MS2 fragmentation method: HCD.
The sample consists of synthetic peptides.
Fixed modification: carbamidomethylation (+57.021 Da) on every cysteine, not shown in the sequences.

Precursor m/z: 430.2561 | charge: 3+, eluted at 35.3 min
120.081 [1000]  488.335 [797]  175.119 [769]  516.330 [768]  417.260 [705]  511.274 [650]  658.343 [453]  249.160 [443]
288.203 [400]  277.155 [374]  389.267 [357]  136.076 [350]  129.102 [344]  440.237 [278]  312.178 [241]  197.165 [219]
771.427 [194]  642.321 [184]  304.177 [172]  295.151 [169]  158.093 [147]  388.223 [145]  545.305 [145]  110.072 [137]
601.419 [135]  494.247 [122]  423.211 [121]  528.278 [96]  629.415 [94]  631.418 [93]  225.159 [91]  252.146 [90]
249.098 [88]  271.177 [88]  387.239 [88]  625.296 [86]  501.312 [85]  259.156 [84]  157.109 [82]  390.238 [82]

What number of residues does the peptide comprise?
Number of residues: 10.

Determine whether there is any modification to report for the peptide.
None to report.

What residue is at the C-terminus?
That is arginine (R).

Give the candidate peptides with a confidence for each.
KLYLLFAQHR, probability 99%

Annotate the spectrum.
immonium H (110.07) | immonium F (120.08) | immonium Y (136.08) | y1-H2O (157.11) | y1-NH3 (158.09) | y1 (175.12) | b2-NH3 (225.16) | int. LY-CO (249.16) | int. LY (277.16) | y2-NH3 (295.15) | y2 (312.18) | b3-H2O (387.24) | b3-NH3 (388.22) | int. LYL (390.24) | y3-NH3 (423.21) | y3 (440.24) | y4-NH3 (494.25) | b4-NH3 (501.31) | y4 (511.27) | b5 (631.42) | y5 (658.34) | y6 (771.43)

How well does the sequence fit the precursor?
Calc. m/z 430.2557, error +1.0 ppm.